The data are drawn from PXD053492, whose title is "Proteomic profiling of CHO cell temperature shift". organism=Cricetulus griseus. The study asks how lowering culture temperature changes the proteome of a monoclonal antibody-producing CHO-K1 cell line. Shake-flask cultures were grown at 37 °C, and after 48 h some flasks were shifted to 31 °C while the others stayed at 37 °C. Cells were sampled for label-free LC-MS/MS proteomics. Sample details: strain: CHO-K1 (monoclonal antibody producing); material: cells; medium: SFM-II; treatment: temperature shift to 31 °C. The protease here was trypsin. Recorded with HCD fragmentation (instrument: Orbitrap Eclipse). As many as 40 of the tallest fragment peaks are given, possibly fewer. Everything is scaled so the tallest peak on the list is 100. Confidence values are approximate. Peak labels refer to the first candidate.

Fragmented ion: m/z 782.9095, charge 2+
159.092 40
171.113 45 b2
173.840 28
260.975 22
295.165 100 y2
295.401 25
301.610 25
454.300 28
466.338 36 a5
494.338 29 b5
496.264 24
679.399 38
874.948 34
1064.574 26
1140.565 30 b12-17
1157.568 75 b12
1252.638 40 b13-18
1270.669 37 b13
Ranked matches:
- LGLPIGQGGFGC[+57.0215]IYL (0.75)